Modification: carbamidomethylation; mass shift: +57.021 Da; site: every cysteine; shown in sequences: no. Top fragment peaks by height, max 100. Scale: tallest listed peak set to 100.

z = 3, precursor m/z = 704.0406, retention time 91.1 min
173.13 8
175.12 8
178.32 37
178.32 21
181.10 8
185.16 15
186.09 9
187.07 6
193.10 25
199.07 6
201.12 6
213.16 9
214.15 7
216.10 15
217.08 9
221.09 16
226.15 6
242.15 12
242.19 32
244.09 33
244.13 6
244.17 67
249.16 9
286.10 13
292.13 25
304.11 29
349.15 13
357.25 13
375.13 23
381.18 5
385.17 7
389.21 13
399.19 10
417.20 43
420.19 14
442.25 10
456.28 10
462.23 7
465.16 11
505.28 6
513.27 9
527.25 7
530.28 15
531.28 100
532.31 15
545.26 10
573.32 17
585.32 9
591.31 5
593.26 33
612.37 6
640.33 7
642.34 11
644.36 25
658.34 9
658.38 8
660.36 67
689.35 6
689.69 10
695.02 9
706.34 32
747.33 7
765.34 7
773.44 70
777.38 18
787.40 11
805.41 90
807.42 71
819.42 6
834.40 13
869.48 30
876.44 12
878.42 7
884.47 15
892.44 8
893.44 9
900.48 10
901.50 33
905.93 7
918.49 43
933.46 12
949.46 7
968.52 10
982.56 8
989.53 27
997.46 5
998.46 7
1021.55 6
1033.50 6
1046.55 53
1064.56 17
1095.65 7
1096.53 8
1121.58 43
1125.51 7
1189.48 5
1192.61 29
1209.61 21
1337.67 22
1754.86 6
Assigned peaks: y2 (244.17); y3 (357.25); y5 (573.32); y6 (660.36); y7 (773.44); y8 (901.50); y9 (1064.56); y10 (1121.58); y11 (1192.61); b2 (213.16); b4 (456.28); b5 (585.32); b6 (642.34); b7 (805.41); b8 (918.49); b9 (989.53); b10 (1046.55); b11 (1209.61); b12 (1337.67); y2-H2O (226.15); y8-NH3 (884.47); y8-H2O++ (442.25); b7-H2O (787.40); b8-H2O (900.48); a2 (185.16); int(IS-CO) (173.13); int(EG) (187.07); int(GY-CO) (193.10); int(SE-H2O) (199.07); int(IS) (201.12); int(QI-CO) (214.15); int(SE) (217.08); int(GY) (221.09); int(QI) (242.15); int(LK) (242.19); int(KD) (244.13); int(SSE-H2O) (286.10); int(YQ) (292.13); int(SSE) (304.11); int(GYQ) (349.15); int(ISSE) (417.20); int(AGYQ) (420.19); int(GYQI) (462.23); int(DEGY) (465.16)
Proposed sequence: VLKDEGYIAGYQISSEIKP (99%)
Modifications: none | Monoisotopic mass: 2109.0994 Da | Error: +0.3 ppm | Intensity explained: 56% | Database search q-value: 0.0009 | Precursor neutral mass: 2109.100 Da | Stretches of unproven order: V1-L2, K3-D4, S15-E16, K18-P19

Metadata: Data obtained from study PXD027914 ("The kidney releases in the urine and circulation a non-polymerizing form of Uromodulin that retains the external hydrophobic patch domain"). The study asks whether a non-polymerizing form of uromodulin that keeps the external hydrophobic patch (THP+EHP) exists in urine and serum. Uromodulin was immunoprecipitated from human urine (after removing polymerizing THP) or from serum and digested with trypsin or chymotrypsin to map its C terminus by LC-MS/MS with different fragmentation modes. Recorded for this sample: organism: Homo sapiens; method: Orbitrap Fusion Lumos, trypsin digest, EThcD. The proteins were cleaved with trypsin. Note that fragmentation was by HCD.